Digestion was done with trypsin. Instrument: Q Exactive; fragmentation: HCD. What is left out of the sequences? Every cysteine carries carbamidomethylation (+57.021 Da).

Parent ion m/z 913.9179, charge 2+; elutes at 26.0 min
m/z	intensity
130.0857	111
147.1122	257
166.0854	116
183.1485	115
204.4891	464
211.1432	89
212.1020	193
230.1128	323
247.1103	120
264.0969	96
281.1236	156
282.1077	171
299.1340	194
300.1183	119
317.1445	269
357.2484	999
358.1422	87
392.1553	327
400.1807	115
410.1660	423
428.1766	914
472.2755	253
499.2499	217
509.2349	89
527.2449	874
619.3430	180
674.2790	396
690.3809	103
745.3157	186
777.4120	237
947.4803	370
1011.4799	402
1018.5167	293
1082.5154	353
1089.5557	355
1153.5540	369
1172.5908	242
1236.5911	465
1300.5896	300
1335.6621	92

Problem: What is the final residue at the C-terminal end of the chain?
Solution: That is lysine (K).

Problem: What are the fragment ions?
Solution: 130.0857 = y1-NH3, 147.1122 = y1, 183.1485 = int. PL-CO, 211.1432 = int. PL, 212.1020 = int. TQ-H2O, 230.1128 = int. TQ, 247.1103 = int. VM(+15.99), 282.1077 = b3-H2O, 299.1340 = int. STQ-H2O, 300.1183 = b3, 317.1445 = int. STQ, 357.2484 = y3, 400.1807 = a4, 410.1660 = b4-H2O, 428.1766 = b4, 472.2755 = y4, 499.2499 = a5, 509.2349 = b5-H2O, 527.2449 = b5, 619.3430 = y5, 674.2790 = b6, 690.3809 = y6, 745.3157 = b7, 777.4120 = y7, 947.4803 = y9-CH4SO, 1011.4799 = y9, 1018.5167 = y10-CH4SO, 1082.5154 = y10, 1089.5557 = y11-CH4SO, 1153.5540 = y11, 1236.5911 = y12-CH4SO, 1300.5896 = y12, 1335.6621 = y13-CH4SO

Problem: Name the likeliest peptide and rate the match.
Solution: (-17.03)-QSTQVM(+15.99)AASM(+15.99)SAFDPLK (prob. 0.99)

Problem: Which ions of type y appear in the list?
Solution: y1, y3, y4, y5, y6, y7, y9, y10, y11 and y12.

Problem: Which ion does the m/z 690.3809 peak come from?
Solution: It is y6 at m/z 690.3809: the last 6 residues (AFDPLK), charge 1+.

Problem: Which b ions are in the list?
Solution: b3, b4, b5, b6 and b7.